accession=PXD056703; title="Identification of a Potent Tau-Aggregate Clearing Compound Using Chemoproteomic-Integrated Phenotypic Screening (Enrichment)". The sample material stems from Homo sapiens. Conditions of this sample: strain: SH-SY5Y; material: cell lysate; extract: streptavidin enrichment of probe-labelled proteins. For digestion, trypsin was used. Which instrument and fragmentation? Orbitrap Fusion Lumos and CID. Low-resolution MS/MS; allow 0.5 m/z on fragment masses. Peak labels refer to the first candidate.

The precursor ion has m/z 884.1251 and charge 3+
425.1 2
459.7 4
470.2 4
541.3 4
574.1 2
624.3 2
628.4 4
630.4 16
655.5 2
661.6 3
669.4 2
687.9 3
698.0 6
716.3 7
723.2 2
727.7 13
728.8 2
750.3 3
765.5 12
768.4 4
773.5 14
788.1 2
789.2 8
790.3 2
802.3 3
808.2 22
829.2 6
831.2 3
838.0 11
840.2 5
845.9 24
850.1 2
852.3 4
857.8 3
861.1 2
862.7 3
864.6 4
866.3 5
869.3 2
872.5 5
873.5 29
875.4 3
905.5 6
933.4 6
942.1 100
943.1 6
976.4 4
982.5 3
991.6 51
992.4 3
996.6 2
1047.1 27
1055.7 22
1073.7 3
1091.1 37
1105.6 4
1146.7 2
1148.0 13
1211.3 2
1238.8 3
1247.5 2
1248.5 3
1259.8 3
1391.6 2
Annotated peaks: {"y5(2+)": 459.7, "b5": 470.2, "b6": 541.3, "y8(2+) or b13-17(2+)": 630.4, "b7": 669.4, "y10(2+)": 716.3, "y17(3+)": 727.7, "b8-18": 750.3, "y18(3+)": 765.5, "b8": 768.4, "y11(2+)": 773.5, "y4 or y19(3+)": 789.2, "y20(3+)": 808.2, "y12(2+)": 838.0, "y21(3+)": 845.9, "y13(2+)": 873.5, "b9": 905.5, "y14(2+)": 942.1, "b10": 976.4, "y15(2+)": 991.6, "y16(2+)": 1055.7, "y17(2+)": 1091.1, "b11": 1105.6, "y18(2+)": 1148.0, "b14": 1391.6}
Candidate: DLGALAQVHAENGDIVEEEQK(+229.16)R [99%]
Precursor error: -1.0 ppm; Bonds covered: 13 of 21; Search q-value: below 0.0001; Precursor neutral mass: 2649.353 Da